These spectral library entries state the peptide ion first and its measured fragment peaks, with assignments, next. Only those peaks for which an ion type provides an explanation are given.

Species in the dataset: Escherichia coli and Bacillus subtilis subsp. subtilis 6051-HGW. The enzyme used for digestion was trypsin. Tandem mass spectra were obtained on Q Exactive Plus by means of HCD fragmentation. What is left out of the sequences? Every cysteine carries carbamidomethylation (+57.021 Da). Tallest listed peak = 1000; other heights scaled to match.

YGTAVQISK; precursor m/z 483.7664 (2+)
72.081;22 (imm. V)
84.045;74 (imm. Q-NH3)
84.081;72 (imm. K-NH3)
86.097;102 (imm. L/I)
129.102;82 (y1-H2O)
130.086;18 (y1-NH3)
136.076;1000 (imm. Y)
145.097;36 (internal TA-CO)
147.113;85 (y1)
155.081;17 (internal TA-H2O)
173.092;19 (internal TA)
193.097;98 (a2)
216.134;19 (y2-H2O)
221.092;164 (b2)
228.135;22 (internal VQ)
234.144;112 (y2)
304.128;23 (b3-H2O)
322.139;53 (b3)
347.227;89 (y3)
364.720;57 (y7-H2O++)
375.165;22 (b4-H2O)
393.229;139 (y8-H2O++)
457.274;18 (y4-H2O)
458.261;39 (y4-NH3)
474.759;72 (p-H2O++)
475.292;68 (y4)
574.356;180 (y5)
645.393;118 (y6)
746.436;49 (y7)
785.446;53 (y8-H2O)
803.462;84 (y8)
Conf.: 99%

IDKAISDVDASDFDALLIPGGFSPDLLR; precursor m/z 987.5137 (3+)
203.067;10 (internal SD)
357.212;11 (b3)
401.286;65 (y3)
428.250;28 (b4)
520.786;14 (y10-H2O++)
529.786;197 (y10++)
541.336;34 (b5)
613.368;32 (y5)
700.403;41 (y6)
743.398;29 (b7)
746.852;29 (b14++)
773.358;23 (b15-H2O++)
782.361;62 (b15++)
838.908;34 (b16++)
842.463;13 (b8)
904.491;39 (y8)
957.490;25 (b9)
961.509;67 (y9)
1058.562;1000 (y10)
1171.646;92 (y11)
1284.733;33 (y12)
1563.723;14 (b15)
1676.784;33 (b16)
1789.876;13 (b17)
1902.959;15 (b18)
Conf.: 99%